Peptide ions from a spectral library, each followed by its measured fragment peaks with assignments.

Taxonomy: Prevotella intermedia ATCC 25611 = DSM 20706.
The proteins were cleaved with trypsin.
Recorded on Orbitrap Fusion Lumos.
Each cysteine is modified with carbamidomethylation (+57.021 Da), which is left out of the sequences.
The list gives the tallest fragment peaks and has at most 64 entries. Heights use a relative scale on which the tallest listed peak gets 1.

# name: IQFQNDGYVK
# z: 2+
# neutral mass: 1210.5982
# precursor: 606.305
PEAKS
86.096 Th, 0.48 <imm(L/I)>
101.071 Th, 0.04 <imm(Q)>
110.071 Th, 0.13
120.080 Th, 0.10 <imm(F)>
129.102 Th, 0.13 <y(1)-H2O>
130.086 Th, 0.09 <y(1)-NH3>
131.117 Th, 0.31
136.075 Th, 0.14 <imm(Y)>
143.117 Th, 0.02
147.112 Th, 0.17 <y(1)>
157.133 Th, 0.02
175.118 Th, 0.03
185.128 Th, 0.04
187.071 Th, 0.03
197.128 Th, 0.02
208.096 Th, 0.05
214.155 Th, 0.03 <a(2)>
225.123 Th, 0.15 <b(2)-NH3>
231.112 Th, 0.08
242.149 Th, 0.44 <b(2)>
246.181 Th, 0.11 <y(2)>
248.138 Th, 0.03 <internal QF-CO>
259.107 Th, 0.04
266.125 Th, 0.04
276.134 Th, 0.08 <internal QF>
389.218 Th, 0.04 <b(3)>
398.128 Th, 0.03
409.244 Th, 0.05 <y(3)>
450.163 Th, 0.04 <internal NDGY>
464.232 Th, 0.03
466.265 Th, 0.23 <y(4)>
505.203 Th, 0.03 <internal FQND>
533.199 Th, 0.03
540.758 Th, 0.21 <y(9)-H2O++>
542.799 Th, 0.04
547.198 Th, 0.03
561.192 Th, 0.03
581.291 Th, 0.07 <y(5)>
596.336 Th, 0.03
598.312 Th, 0.03
617.299 Th, 0.03
673.260 Th, 0.03
678.261 Th, 0.07
680.264 Th, 0.03
686.419 Th, 0.05
695.335 Th, 0.23 <y(6)>
725.291 Th, 0.04
791.345 Th, 0.03
805.384 Th, 0.05 <y(7)-H2O>
806.367 Th, 0.17 <y(7)-NH3>
807.391 Th, 0.04
823.391 Th, 0.17 <y(7)>
833.487 Th, 0.07
920.484 Th, 0.03
927.459 Th, 0.04
935.421 Th, 0.05
947.530 Th, 0.10
953.441 Th, 0.03 <y(8)-NH3>
953.549 Th, 0.03
970.461 Th, 1.00 <y(8)>
1025.445 Th, 0.04
1081.496 Th, 0.16 <y(9)-NH3>
1097.485 Th, 0.04
1098.516 Th, 0.07 <y(9)>
Probability: 99%

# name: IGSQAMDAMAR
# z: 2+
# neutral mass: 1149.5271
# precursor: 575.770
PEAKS
84.080 Th, 0.04
86.096 Th, 0.29 <imm(L/I)>
101.071 Th, 0.07 <imm(Q)>
105.065 Th, 0.05
129.102 Th, 0.08
130.086 Th, 0.04
143.118 Th, 0.05 <a(2)>
147.113 Th, 0.09
155.118 Th, 0.08
171.113 Th, 0.22 <b(2)>
175.119 Th, 0.08 <y(1)>
181.061 Th, 0.03
198.087 Th, 0.03 <internal SQ-H2O>
216.098 Th, 0.19 <internal SQ>
240.134 Th, 0.04 <b(3)-H2O>
246.156 Th, 0.07 <y(2)>
255.109 Th, 0.05 <internal GSQ-H2O>
257.161 Th, 0.06
258.145 Th, 0.11 <b(3)>
269.124 Th, 0.03 <internal SQA-H2O>
273.119 Th, 0.06 <internal GSQ>
275.171 Th, 0.06
276.155 Th, 0.03
287.135 Th, 0.06 <internal SQA>
325.223 Th, 0.03
344.156 Th, 0.10 <internal GSQA>
368.193 Th, 0.05 <b(4)-H2O>
377.196 Th, 0.09 <y(3)>
386.203 Th, 0.04 <b(4)>
390.198 Th, 0.04
425.295 Th, 0.03
438.196 Th, 0.12 <y(8)-H2O++>
448.233 Th, 0.34 <y(4)>
457.240 Th, 0.04 <b(5)>
458.686 Th, 0.03
481.713 Th, 0.04 <y(9)-H2O++>
482.207 Th, 0.04 <y(9)-NH3++>
501.710 Th, 0.06
510.223 Th, 0.08 <y(10)-H2O++>
558.252 Th, 0.04
561.306 Th, 0.03
563.260 Th, 0.39 <y(5)>
566.319 Th, 0.44
566.766 Th, 0.05 <p-H2O++>
628.353 Th, 0.03
645.379 Th, 0.04
694.300 Th, 0.72 <y(6)>
724.370 Th, 0.06
725.372 Th, 0.07
758.464 Th, 0.03
759.466 Th, 0.04
765.337 Th, 1.00 <y(7)>
823.438 Th, 0.04
824.440 Th, 0.06
876.370 Th, 0.12 <y(8)-NH3>
893.396 Th, 0.15 <y(8)>
937.523 Th, 0.03
980.427 Th, 0.18 <y(9)>
994.545 Th, 0.08
1002.550 Th, 0.03
1019.438 Th, 0.03 <y(10)-H2O>
1020.425 Th, 0.06 <y(10)-NH3>
1020.559 Th, 0.05
1037.448 Th, 0.62 <y(10)>
Probability: 99%